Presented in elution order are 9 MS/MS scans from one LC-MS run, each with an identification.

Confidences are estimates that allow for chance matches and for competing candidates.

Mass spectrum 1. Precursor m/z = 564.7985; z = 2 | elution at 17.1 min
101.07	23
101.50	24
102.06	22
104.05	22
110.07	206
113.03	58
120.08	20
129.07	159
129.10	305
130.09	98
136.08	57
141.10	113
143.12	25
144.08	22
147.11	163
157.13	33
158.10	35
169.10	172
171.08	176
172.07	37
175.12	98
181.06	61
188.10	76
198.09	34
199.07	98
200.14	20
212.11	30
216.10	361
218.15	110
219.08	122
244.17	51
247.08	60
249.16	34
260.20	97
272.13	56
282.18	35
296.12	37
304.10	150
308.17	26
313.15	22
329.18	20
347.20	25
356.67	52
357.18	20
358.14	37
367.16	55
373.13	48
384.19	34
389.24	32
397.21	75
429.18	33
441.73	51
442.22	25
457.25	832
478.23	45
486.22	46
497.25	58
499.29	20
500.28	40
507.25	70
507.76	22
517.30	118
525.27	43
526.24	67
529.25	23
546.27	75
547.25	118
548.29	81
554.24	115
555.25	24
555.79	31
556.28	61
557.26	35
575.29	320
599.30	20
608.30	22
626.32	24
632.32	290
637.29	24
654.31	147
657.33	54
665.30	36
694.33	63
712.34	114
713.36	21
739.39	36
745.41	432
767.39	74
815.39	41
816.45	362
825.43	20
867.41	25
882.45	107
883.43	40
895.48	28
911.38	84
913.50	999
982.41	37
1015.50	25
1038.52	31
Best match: TNPAIDQELK
Confidence: firm, 99%
Mods: none
Molecular formula: C48H81N13O18
Monoisotopic mass: 1127.5823 Da
Explained intensity: 57%
Backbone bonds with an ion: 8 of 9
Protein: Thiol:disulfide interchange protein-like protein (Amuc_0343, B2UMX6)
Fragment matches:
- 101.07: imm(Q)
- 102.06: imm(E)
- 129.10: y1-H2O
- 130.09: y1-NH3
- 141.10: internal-PA-CO
- 147.11: y1
- 169.10: internal-PA
- 188.10: a2
- 198.09: b2-H2O
- 199.07: b2-NH3
- 216.10: b2
- 260.20: y2
- 282.18: internal-PAI
- 296.12: b3-NH3
- 313.15: b3
- 367.16: b4-NH3
- 373.13: internal-DQE
- 384.19: b4
- 389.24: y3
- 397.21: internal-PAID
- 457.25: y8^2
- 486.22: internal-IDQE
- 517.30: y4
- 525.27: internal-PAIDQ
- 555.79: prec-H2O^2
- 632.32: y5
- 654.31: internal-PAIDQE
- 745.41: y6
- 816.45: y7
- 895.48: y8-H2O
- 913.50: y8
Likely interfering peptide: DMGLHPMEAK (2+, m/z 564.76): y2 218.15, b2 247.08, b3 304.10, y3 347.20, y4 478.23, b5 554.24, y5 575.29, y6 712.34, y7 825.43, y8 882.45, b8 911.38, b9 982.41

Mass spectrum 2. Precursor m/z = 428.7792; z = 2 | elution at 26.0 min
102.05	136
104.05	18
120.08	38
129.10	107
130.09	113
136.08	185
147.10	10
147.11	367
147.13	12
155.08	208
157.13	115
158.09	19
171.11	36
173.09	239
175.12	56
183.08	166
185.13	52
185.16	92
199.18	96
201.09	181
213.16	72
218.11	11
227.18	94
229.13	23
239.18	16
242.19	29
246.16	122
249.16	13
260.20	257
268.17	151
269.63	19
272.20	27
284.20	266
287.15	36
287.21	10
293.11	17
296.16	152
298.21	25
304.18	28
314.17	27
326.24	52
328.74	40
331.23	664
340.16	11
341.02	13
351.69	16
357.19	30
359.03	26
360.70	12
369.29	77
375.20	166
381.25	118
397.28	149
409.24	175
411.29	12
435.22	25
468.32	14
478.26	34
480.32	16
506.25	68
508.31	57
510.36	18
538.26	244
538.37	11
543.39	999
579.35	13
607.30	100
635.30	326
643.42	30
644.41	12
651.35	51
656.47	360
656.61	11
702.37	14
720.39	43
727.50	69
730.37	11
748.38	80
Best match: EAILVAIK
Confidence: firm, 99%
Mods: none
Molecular formula: C40H73N9O11
Monoisotopic mass: 855.5430 Da
Explained intensity: 67%
Backbone bonds with an ion: 6 of 7
Protein: Cell division protein FtsA (Amuc_1101, B2UR42)
Fragment matches:
- 102.05: a1
- 129.10: y1-H2O
- 130.09: y1-NH3
- 147.11: y1
- 157.13: internal-AI-CO
- 171.11: internal-VA
- 173.09: a2
- 183.08: b2-H2O
- 185.13: internal-AI
- 185.16: internal-LV-CO
- 199.18: internal-IL-CO
- 201.09: b2
- 213.16: internal-LV
- 227.18: internal-IL
- 242.19: y2-H2O
- 260.20: y2
- 272.20: y5^2
- 284.20: internal-LVA
- 296.16: b3-H2O
- 298.21: internal-AIL
- 314.17: b3
- 326.24: internal-ILV
- 328.74: y6^2
- 331.23: y3
- 397.28: internal-AILV
- 409.24: b4-H2O
- 508.31: b5-H2O
- 543.39: y5
- 579.35: b6-H2O
- 656.47: y6
- 727.50: y7
Likely interfering peptide: FRMAELYEAR (3+, m/z 429.22): y1 175.12, y2 246.16, y3 375.20, b3 435.22, b4 506.25, y4 538.26, b5 635.30, y5 651.35, b6 748.38

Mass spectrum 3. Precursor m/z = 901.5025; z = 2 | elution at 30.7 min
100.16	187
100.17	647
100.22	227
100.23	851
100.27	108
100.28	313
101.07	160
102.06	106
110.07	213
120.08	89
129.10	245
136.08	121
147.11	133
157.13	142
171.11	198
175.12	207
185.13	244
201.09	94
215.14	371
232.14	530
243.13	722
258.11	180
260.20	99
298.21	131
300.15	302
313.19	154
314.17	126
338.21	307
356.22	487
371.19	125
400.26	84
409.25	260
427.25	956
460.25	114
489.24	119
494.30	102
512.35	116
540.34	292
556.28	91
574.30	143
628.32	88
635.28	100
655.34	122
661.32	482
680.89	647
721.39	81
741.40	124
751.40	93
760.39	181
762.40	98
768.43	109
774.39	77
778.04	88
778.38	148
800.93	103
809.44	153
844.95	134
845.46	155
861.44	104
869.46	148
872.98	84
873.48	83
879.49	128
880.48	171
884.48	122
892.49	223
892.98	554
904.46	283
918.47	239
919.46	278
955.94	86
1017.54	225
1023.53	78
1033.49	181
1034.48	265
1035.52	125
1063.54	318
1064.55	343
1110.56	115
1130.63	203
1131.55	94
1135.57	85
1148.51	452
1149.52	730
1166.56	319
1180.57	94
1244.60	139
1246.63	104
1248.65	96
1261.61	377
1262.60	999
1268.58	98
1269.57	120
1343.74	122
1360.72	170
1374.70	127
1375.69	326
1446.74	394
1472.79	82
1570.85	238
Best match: IAQEGGVLLYLRQEGR
Confidence: firm, 99%
Mods: none
Molecular formula: C79H132N24O24
Monoisotopic mass: 1800.9846 Da
Explained intensity: 24%
Backbone bonds with an ion: 10 of 15
Protein: Riboflavin biosynthesis protein RibBA (ribBA, B2UNE8)
Fragment matches:
- 101.07: imm(Q)
- 102.06: imm(E)
- 136.08: imm(Y)
- 157.13: a2
- 175.12: y1
- 185.13: b2
- 232.14: y2
- 313.19: b3
- 489.24: y4
- 556.28: b6
- 628.32: y5-NH3
- 655.34: b7
- 680.89: y12^2
- 741.40: y6-NH3
- 751.40: b8-NH3
- 768.43: b8
- 800.93: y14-NH3^2
- 809.44: y14^2
- 844.95: y15^2
- 845.46: y15^2+i
- 892.49: prec-H2O^2
- 892.98: prec-NH3^2
- 904.46: y7-NH3
- 1017.54: y8-NH3
- 1130.63: y9-NH3
- 1343.74: y12-NH3
- 1472.79: y13-NH3
- 1570.85: b14
Likely interfering peptide: ELIAIIDDGTVSNNQAK (2+, m/z 900.96): y1 147.11, b2 243.13, b3 356.22, b4 427.25, y4 460.25, b5 540.34, y6 661.32, y7 760.39, y8 861.44, y9 918.47, y10 1033.49

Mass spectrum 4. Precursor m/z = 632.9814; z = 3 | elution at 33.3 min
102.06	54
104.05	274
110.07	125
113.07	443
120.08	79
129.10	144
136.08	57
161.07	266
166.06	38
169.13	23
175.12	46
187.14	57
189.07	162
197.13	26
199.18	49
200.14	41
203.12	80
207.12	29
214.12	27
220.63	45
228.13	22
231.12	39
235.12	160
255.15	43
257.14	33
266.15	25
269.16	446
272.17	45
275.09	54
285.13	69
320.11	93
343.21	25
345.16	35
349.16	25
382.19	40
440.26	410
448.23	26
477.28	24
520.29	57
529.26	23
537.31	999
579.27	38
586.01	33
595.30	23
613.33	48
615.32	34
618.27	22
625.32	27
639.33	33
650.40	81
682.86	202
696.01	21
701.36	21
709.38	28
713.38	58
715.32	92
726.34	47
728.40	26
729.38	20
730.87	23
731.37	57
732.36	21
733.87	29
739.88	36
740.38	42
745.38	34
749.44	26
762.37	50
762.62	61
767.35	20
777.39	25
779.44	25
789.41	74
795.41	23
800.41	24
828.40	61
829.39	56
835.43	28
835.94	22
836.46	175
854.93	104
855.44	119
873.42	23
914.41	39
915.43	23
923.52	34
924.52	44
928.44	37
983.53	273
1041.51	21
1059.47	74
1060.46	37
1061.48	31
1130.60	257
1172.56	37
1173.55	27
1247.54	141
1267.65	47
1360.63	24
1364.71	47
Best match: GMMVNPHFFGEIPPAPR
Confidence: firm, 99%
Mods: none
Molecular formula: C87H129N23O21S2
Monoisotopic mass: 1895.9175 Da
Explained intensity: 71%
Backbone bonds with an ion: 15 of 16
Protein: Glycosyltransferase (Amuc_0944, B2UQP1)
Fragment matches:
- 102.06: imm(E)
- 104.05: imm(M)
- 110.07: imm(H)
- 120.08: imm(F)
- 161.07: a2
- 175.12: y1
- 189.07: b2
- 203.12: internal-MV-CO
- 207.12: internal-PH-CO
- 214.12: internal-VN
- 220.63: y4^2
- 231.12: internal-MV
- 235.12: internal-PH
- 255.15: y2-NH3
- 257.14: internal-HF-CO
- 266.15: internal-PPA
- 269.16: y5^2
- 272.17: y2
- 285.13: internal-HF
- 320.11: b3
- 343.21: y3
- 345.16: internal-MVN
- 349.16: internal-NPH
- 382.19: internal-PHF
- 440.26: y4
- 448.23: internal-VNPH
- 520.29: y5-NH3
- 529.26: internal-PHFF
- 537.31: y5
- 625.32: y11-H2O^2
- 650.40: y6
- 682.86: y12^2
- 715.32: internal-PHFFGE
- 730.87: y13-H2O^2
- 731.37: y13-NH3^2
- 739.88: y13^2
- 740.38: y13^2+i
- 779.44: y7
- 789.41: y14^2
- 836.46: y8
- 854.93: y15^2
- 855.44: y15^2+i
- 983.53: y9
- 1061.48: b9
- 1130.60: y10
- 1247.54: b11
- 1267.65: y11
- 1360.63: b12
- 1364.71: y12

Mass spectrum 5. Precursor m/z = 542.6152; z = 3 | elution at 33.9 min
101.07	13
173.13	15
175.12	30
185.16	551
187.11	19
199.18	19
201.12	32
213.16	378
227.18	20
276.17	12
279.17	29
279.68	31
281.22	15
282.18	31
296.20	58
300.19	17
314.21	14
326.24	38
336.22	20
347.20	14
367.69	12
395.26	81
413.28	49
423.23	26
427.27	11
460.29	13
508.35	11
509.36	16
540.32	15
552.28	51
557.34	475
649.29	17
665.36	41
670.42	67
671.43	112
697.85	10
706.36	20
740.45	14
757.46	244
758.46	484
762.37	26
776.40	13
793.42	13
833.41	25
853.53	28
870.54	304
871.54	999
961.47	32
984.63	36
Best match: DVDRYLAQIEFTR
Confidence: good, 90%
Mods: none
Molecular formula: C72H112N20O23
Monoisotopic mass: 1624.8209 Da
Explained intensity: 8%
Backbone bonds with an ion: 9 of 12
Protein: Nitroreductase (Amuc_2137, B2UPR8)
Fragment matches:
- 101.07: imm(Q)
- 175.12: y1
- 187.11: a2
- 276.17: y2
- 423.23: y3
- 552.28: y4
- 649.29: b5
- 665.36: y5
- 697.85: y11-NH3^2
- 706.36: y11^2
- 762.37: b6
- 776.40: y6-NH3
- 793.42: y6
- 833.41: b7
- 961.47: b8
Likely interfering peptide: VILSLPLATR (2+, m/z 541.85): b2 213.16, b3 326.24, y3 347.20, b4 413.28, y4 460.29, y5 557.34, y6 670.42, y7 757.46, y8 870.54

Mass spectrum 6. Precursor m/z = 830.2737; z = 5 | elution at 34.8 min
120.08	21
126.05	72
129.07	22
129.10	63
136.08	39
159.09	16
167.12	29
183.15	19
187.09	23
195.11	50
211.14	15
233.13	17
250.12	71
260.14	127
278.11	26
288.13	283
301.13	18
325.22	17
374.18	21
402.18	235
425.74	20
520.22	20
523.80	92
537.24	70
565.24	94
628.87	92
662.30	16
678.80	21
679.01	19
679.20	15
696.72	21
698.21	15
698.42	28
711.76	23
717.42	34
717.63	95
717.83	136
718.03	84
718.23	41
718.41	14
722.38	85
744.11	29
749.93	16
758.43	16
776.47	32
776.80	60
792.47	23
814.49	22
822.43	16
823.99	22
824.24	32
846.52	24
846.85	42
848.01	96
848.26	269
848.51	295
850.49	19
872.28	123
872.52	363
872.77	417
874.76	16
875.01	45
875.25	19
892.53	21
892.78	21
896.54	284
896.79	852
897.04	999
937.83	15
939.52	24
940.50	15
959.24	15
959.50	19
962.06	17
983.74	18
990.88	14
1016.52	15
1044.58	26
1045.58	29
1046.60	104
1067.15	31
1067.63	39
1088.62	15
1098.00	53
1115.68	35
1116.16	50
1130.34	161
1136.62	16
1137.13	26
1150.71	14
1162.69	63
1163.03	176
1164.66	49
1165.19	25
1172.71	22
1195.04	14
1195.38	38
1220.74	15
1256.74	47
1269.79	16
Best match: TWNYPPPPVIIRPQPPPPRPVPPSPIPLPVKPSLYRS
Confidence: good, 90%
Mods: none
Molecular formula: C200H308N50O46
Monoisotopic mass: 4146.3299 Da
Explained intensity: 24%
Backbone bonds with an ion: 9 of 36
Protein: Uncharacterized protein (Amuc_1426, B2UKX5)
Fragment matches:
- 136.08: imm(Y)
- 159.09: imm(W)
- 260.14: a2
- 288.13: b2
- 325.22: internal-PVK
- 374.18: a3
- 402.18: b3
- 425.74: y7^2
- 523.80: y9^2
- 537.24: a4
- 565.24: b4
- 628.87: y11^2
- 662.30: b5
- 722.38: y6
- 1046.60: y9
- 1130.34: y31^3
- 1162.69: y32^3
- 1163.03: y32^3+i
- 1195.04: y33^3
- 1195.38: y33^3+i
- 1256.74: y11

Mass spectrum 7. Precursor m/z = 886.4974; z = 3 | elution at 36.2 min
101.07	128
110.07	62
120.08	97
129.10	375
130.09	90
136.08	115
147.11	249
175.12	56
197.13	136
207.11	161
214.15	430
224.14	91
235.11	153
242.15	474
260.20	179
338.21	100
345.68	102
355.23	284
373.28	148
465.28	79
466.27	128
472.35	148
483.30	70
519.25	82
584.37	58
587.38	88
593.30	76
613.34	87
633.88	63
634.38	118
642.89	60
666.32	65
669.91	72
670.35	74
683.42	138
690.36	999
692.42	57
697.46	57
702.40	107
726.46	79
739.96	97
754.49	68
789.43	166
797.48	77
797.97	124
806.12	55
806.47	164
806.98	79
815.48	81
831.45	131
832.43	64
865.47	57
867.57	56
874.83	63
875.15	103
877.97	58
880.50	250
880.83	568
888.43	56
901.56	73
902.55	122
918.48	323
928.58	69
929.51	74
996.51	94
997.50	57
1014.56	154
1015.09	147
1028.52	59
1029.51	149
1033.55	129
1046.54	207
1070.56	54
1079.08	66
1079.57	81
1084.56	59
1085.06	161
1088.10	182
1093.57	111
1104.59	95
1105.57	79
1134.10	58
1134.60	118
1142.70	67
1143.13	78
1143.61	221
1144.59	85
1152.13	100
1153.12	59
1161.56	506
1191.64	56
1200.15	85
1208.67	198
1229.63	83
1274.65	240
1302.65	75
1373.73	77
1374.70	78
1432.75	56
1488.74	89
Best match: QLLQFGIKKIDVIDQSEDDVLIK
Confidence: firm, 99%
Mods: none
Molecular formula: C120H201N29O38
Monoisotopic mass: 2656.4687 Da
Explained intensity: 63%
Backbone bonds with an ion: 19 of 22
Protein: DNA-directed RNA polymerase subunit beta (rpoB, B2UQY2)
Fragment matches:
- 101.07: a1
- 120.08: imm(F)
- 129.10: y1-H2O
- 130.09: y1-NH3
- 147.11: y1
- 214.15: a2
- 224.14: b2-H2O
- 242.15: b2
- 260.20: y2
- 338.21: b3-NH3
- 355.23: b3
- 373.28: y3
- 465.28: b4-H2O
- 466.27: b4-NH3
- 472.35: y4
- 483.30: b4
- 587.38: y5
- 613.34: b5-NH3
- 633.88: b11-H2O^2
- 634.38: b11-NH3^2
- 642.89: b11^2
- 670.35: b6-NH3
- 683.42: b12-H2O^2
- 692.42: b12^2
- 702.40: y6
- 739.96: b13-H2O^2
- 797.48: b14-H2O^2
- 797.97: b14-NH3^2
- 806.12: y21^3
- 831.45: y7
- 865.47: y15^2
- 880.50: prec-H2O^3
- 880.83: prec-NH3^3
- 918.48: y8
- 929.51: y16^2
- 1014.56: y18^2
- 1028.52: y9-H2O
- 1029.51: y9-NH3
- 1046.54: y9
- 1079.08: y19-H2O^2
- 1084.56: b19-H2O^2
- 1085.06: b19-NH3^2
- 1088.10: y19^2
- 1093.57: b19^2
- 1134.10: b20-H2O^2
- 1134.60: b20-NH3^2
- 1143.61: y20-NH3^2
- 1152.13: y20^2
- 1161.56: y10
- 1200.15: y21-NH3^2
- 1208.67: y21^2
- 1274.65: y11
- 1373.73: y12
- 1488.74: y13

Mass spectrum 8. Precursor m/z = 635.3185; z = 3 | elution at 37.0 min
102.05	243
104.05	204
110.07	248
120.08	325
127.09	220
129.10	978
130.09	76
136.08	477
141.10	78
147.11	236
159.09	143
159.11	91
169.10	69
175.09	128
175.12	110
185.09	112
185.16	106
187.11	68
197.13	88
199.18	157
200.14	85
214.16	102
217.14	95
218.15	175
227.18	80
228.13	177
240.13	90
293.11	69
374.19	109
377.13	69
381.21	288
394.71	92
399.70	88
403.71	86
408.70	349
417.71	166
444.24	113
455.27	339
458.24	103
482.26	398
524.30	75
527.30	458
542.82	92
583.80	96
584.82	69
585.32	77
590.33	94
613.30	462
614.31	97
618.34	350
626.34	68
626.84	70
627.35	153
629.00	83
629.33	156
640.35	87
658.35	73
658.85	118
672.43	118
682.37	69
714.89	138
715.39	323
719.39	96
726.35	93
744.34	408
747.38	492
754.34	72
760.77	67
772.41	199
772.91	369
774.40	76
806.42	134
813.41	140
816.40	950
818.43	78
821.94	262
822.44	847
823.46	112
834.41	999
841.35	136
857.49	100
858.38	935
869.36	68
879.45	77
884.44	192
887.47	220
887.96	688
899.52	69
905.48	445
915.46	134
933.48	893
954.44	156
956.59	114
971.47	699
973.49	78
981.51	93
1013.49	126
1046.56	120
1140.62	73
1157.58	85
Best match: QRAVYESVLNMMTYAK
Confidence: firm, 99%
Mods: none
Molecular formula: C83H134N22O25S2
Monoisotopic mass: 1902.9332 Da
Explained intensity: 56%
Backbone bonds with an ion: 12 of 15
Protein: Xaa-Pro aminopeptidase (Amuc_1106, B2UR47)
Fragment matches:
- 102.05: imm(E)
- 104.05: imm(M)
- 129.10: y1-H2O
- 130.09: y1-NH3
- 136.08: imm(Y)
- 147.11: y1
- 159.11: internal-SV-CO
- 169.10: internal-SV-H2O
- 187.11: internal-SV
- 200.14: y2-H2O
- 218.15: y2
- 228.13: internal-LN
- 293.11: internal-YE
- 374.19: b6^2
- 377.13: internal-NMM
- 381.21: y3
- 408.70: b7-H2O^2
- 417.71: b7^2
- 455.27: b4
- 458.24: b8-H2O^2
- 482.26: y4
- 613.30: y5
- 618.34: b5
- 719.39: a6
- 744.34: y6
- 747.38: b6
- 816.40: b7-H2O
- 834.41: b7
- 858.38: y7
- 879.45: y15-H2O^2
- 905.48: a8
- 915.46: b8-H2O
- 933.48: b8
- 954.44: y8-NH3
- 971.47: y8
- 1046.56: b9
- 1157.58: y10

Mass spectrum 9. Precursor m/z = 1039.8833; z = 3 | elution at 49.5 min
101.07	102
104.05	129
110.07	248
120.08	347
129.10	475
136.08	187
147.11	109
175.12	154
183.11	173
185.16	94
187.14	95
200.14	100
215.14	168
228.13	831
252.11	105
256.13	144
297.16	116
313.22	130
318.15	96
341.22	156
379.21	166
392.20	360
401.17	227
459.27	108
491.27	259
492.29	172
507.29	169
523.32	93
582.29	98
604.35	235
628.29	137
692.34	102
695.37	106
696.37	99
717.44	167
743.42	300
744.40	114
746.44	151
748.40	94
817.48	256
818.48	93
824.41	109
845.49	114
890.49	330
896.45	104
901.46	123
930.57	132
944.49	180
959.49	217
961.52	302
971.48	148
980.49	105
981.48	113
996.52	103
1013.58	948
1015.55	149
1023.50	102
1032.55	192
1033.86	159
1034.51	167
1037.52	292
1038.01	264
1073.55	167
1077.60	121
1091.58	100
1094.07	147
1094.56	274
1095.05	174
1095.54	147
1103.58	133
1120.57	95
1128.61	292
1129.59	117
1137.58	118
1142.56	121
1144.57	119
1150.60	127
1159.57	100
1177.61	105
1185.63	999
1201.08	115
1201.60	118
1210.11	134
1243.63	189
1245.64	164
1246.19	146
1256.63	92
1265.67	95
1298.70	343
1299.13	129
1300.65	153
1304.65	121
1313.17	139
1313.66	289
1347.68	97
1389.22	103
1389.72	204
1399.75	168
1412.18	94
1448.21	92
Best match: GAVIGDDPVFSKNIASFTIGDPAQLLVNMK
Confidence: firm, 99%
Mods: none
Molecular formula: C140H225N35O43S
Monoisotopic mass: 3116.6216 Da
Explained intensity: 44%
Backbone bonds with an ion: 17 of 29
Protein: Uncharacterized protein (Amuc_1569, B2ULK3)
Fragment matches:
- 101.07: a2
- 104.05: imm(M)
- 120.08: imm(F)
- 129.10: y1-H2O
- 147.11: y1
- 200.14: a3
- 228.13: b3
- 297.16: internal-PAQ
- 313.22: a4
- 341.22: b4
- 392.20: y3
- 401.17: internal-IGDD
- 491.27: y4
- 507.29: y9^2
- 523.32: internal-PAQLL
- 604.35: y5
- 628.29: b7
- 717.44: y6
- 824.41: b9
- 845.49: y7
- 901.46: b18-H2O^2
- 971.48: b10
- 1013.58: y9
- 1033.86: prec-H2O^3
- 1128.61: y10
- 1185.63: y11
- 1298.70: y12
- 1300.65: b13
- 1389.22: y26^2
- 1389.72: y26^2+i
- 1399.75: y13

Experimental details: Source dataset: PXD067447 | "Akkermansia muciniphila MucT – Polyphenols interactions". Species sampled: Akkermansia muciniphila ATCC BAA-835. The sample: strain: MucT (ATCC BAA-835); material: cells; medium: basal medium; treatment: vehicle control; time: 21 h. The protease used was trypsin. Precursors were fragmented using HCD; instrument: Orbitrap Exploris 480.